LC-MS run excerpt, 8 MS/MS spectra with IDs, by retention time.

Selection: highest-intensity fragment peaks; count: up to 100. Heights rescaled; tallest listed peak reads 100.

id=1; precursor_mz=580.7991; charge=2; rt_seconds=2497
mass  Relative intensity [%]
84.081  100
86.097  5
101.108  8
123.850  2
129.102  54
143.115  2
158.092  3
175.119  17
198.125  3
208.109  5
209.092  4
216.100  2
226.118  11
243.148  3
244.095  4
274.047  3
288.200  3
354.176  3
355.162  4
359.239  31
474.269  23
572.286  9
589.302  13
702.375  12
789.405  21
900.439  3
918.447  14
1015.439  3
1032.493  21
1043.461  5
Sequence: KNESLDDALR
Estimated confidence: 0.99
Elemental formula: C47H81N15O19
Backbone bonds with an ion: 9 of 9
Interpreted peaks:
Imm-K-NH3: 84.081
Imm-L/I: 86.097
a(1): 101.108
y(1)-NH3: 158.092
y(1): 175.119
b(2)-NH3: 226.118
b(2): 243.148
y(2): 288.200
b(3)-H2O: 354.176
b(3)-NH3: 355.162
y(3): 359.239
y(4): 474.269
precursor-NH3^2: 572.286
y(5): 589.302
y(6): 702.375
y(7): 789.405
y(8)-H2O: 900.439
y(8): 918.447
y(9): 1032.493

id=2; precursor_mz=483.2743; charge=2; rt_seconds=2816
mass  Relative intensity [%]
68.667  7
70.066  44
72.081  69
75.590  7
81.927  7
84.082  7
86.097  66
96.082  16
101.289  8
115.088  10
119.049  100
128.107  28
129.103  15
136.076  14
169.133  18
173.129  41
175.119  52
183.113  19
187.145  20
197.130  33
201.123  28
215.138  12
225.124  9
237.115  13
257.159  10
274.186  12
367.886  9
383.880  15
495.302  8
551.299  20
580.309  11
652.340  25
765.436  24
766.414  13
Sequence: VTLTYNVR
Estimated confidence: 0.99
Elemental formula: C43H72N12O13
Backbone bonds with an ion: 5 of 7
Interpreted peaks:
Imm-V: 72.081
Imm-L/I: 86.097
Imm-Y: 136.076
a(2): 173.129
y(1): 175.119
b(2)-H2O: 183.113
TL-CO internal: 187.145
TL-H2O internal: 197.130
b(2): 201.123
TL internal: 215.138
y(2)-NH3: 257.159
y(2): 274.186
y(4): 551.299
y(5): 652.340
y(6): 765.436

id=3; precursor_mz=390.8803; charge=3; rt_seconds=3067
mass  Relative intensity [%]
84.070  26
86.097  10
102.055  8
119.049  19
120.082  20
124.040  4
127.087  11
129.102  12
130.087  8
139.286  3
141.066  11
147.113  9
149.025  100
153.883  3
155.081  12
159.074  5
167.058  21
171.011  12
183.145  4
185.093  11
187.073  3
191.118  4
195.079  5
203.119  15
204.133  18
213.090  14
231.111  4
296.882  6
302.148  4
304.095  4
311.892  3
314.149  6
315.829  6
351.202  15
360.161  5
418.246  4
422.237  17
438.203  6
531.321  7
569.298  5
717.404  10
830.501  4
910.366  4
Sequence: GEGPIWIDRK
Estimated confidence: 0.90
Elemental formula: C53H83N15O15
Backbone bonds with an ion: 6 of 9
Interpreted peaks:
Imm-L/I: 86.097
Imm-E: 102.055
y(1)-H2O: 129.102
y(1)-NH3: 130.087
y(1): 147.113
a(2): 159.074
b(2): 187.073
y(3): 418.246
y(4): 531.321
y(5): 717.404
y(6): 830.501

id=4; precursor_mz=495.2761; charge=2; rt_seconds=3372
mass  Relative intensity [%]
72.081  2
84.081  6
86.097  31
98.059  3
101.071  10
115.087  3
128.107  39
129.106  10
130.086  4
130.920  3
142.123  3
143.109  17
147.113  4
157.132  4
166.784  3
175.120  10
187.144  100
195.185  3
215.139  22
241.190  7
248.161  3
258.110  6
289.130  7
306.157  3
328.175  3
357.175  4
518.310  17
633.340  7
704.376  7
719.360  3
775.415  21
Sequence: TLAADVIMR
Estimated confidence: 0.99
Elemental formula: C42H76N12O13S
Backbone bonds with an ion: 6 of 8
Interpreted peaks:
Imm-V: 72.081
Imm-L/I: 86.097
y(1): 175.120
a(2): 187.144
b(2): 215.139
AAD internal: 258.110
y(2)-NH3: 289.130
y(2): 306.157
AADV internal: 357.175
y(4): 518.310
y(5): 633.340
y(6): 704.376
y(7): 775.415

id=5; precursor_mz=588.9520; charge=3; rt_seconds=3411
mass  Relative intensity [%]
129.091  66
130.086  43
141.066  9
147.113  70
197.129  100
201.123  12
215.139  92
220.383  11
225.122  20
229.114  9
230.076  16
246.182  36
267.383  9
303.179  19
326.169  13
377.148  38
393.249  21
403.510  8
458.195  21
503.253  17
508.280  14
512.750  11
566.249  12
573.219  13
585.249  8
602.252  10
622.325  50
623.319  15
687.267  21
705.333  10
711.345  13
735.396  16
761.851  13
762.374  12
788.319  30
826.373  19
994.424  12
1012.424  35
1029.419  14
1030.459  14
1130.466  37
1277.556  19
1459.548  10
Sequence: ELTNDRDADINDFVK
Estimated confidence: 0.99
Elemental formula: C74H117N21O29
Backbone bonds with an ion: 8 of 14
Interpreted peaks:
y(1)-NH3: 130.086
y(1): 147.113
y(3)^2: 197.129
a(2): 215.139
b(2)-H2O: 225.122
ND internal: 230.076
y(2): 246.182
b(3)-H2O: 326.169
NDF internal: 377.148
y(3): 393.249
y(4): 508.280
y(5): 622.325
y(12)^2: 711.345
y(6): 735.396
y(13)^2: 761.851
b(7)-H2O: 826.373
b(9)-H2O: 1012.424
b(9): 1030.459

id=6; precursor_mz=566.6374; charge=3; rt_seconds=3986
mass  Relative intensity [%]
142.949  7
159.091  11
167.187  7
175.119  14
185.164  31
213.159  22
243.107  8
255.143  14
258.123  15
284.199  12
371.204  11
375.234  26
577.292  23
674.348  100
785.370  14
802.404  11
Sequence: VLAWLANGAQPSDTVR
Estimated confidence: 0.90
Elemental formula: C75H120N22O23
Backbone bonds with an ion: 7 of 15
Interpreted peaks:
Imm-W: 159.091
y(1): 175.119
a(2): 185.164
b(2): 213.159
ANG internal: 243.107
AW internal: 258.123
b(3): 284.199
y(3): 375.234
y(5): 577.292
y(6): 674.348
y(7)-NH3: 785.370
y(7): 802.404

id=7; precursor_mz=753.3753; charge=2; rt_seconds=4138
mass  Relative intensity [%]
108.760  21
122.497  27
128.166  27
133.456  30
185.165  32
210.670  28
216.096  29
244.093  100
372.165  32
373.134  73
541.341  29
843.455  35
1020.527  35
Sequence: NEELIELM[Oxidation]ELEK
Estimated confidence: 0.90
Elemental formula: C64H108N14O25S
Backbone bonds with an ion: 3 of 11
Interpreted peaks:
a(2): 216.096
b(2): 244.093
b(3): 373.134
y(8): 1020.527

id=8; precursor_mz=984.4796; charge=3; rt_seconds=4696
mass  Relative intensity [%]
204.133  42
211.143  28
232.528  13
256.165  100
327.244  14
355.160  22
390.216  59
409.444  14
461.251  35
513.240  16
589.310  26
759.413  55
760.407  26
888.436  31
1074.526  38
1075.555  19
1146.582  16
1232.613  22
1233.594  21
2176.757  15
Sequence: AAIVTDTGGVDDKSFNQSAWEGLQAWGK
Estimated confidence: 0.90
Elemental formula: C130H195N35O44
Backbone bonds with an ion: 8 of 27
Interpreted peaks:
y(2): 204.133
b(3): 256.165
y(3): 390.216
y(4): 461.251
y(5): 589.310
y(7): 759.413
y(9): 1074.526
y(11): 1232.613

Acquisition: The specimen is from Streptococcus pneumoniae TIGR4. Experimental condition: strain: TIGR4; material: purified 70S ribosome; genotype: wild type; extract: in-gel trypsin digest, three gel slices. Proteins were digested with trypsin. MS/MS acquired on Q Exactive HF.